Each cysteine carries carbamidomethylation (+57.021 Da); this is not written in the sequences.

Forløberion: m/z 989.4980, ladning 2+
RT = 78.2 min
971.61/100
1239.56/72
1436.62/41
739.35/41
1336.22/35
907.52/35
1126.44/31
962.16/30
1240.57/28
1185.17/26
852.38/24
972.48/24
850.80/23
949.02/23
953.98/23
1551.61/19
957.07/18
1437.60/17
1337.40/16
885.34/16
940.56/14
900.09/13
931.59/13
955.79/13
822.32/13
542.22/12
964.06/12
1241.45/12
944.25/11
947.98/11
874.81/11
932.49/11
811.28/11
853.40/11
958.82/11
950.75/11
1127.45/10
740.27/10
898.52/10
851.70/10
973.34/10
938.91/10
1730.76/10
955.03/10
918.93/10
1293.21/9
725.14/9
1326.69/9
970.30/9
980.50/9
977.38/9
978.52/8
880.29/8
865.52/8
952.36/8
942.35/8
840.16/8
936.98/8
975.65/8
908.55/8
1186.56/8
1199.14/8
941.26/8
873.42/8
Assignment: LSILDPGDSDIISTTTTTQ, 0.80
Neutral mass: 1976.981 Da
Identified fragments:
- 739.35: y7
- 852.38: y8
- 1436.62: y14
- 1551.61: y15
- 542.22: b5
- 811.28: b8
- 898.52: b9
- 1126.44: b11
- 1239.56: b12
- 1326.69: b13
- 1730.76: b17
- 880.29: b9-18
- 980.50: parent-18^2
- 740.27: y7 iso1
- 853.40: y8 iso1
- 1127.45: b11 iso1
- 1240.57: b12 iso1
- 1437.60: y14 iso1

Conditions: The protease here was trypsin. MS/MS fragmentation: CID. MS2 resolution: low (0.5 m/z tolerance).